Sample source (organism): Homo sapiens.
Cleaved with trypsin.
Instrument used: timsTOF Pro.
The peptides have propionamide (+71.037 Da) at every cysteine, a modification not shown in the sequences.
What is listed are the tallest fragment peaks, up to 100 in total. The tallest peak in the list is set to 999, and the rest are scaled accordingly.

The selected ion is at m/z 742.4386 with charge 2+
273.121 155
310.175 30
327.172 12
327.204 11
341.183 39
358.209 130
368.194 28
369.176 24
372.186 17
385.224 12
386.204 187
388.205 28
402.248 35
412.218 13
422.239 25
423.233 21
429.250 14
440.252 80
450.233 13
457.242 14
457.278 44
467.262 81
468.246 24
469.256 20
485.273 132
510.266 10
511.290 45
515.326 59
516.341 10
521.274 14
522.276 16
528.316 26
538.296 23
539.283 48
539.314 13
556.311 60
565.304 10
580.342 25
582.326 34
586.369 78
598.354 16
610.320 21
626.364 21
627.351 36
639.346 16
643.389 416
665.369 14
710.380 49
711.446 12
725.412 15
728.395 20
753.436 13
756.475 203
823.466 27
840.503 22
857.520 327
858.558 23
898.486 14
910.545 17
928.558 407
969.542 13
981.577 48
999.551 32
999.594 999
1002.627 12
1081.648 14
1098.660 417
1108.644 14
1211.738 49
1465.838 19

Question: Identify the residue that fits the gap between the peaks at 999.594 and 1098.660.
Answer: The difference is 99.066, which corresponds to valine (V), residue mass 99.068.

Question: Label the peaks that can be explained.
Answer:
402.248,y3
515.326,y4
586.369,y5
643.389,y6
756.475,y7
857.520,y8
928.558,y9
999.594,y10
1098.660,y11
1211.738,y12
273.121,b3
386.204,b4
485.273,b5
556.311,b6
627.351,b7
728.395,b8
969.542,b11
385.224,y3-17
626.364,y6-17
840.503,y8-17
910.545,y9-18
981.577,y10-18
1081.648,y11-17
368.194,b4-18
369.176,b4-17
467.262,b5-18
468.246,b5-17
538.296,b6-18
539.283,b6-17
610.320,b7-17
710.380,b8-18
823.466,b9-18
358.209,a4
457.278,a5
528.316,a6
327.204,internal-NLV

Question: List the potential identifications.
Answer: SANLVAATLGAILNR
Estimated confidence: near certain

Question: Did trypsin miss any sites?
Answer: There are none.

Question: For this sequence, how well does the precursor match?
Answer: Taking 742.4332 as the calculated m/z, the error equals +7.3 ppm.

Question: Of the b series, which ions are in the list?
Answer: b3, b4, b5, b6, b7, b8 and b11.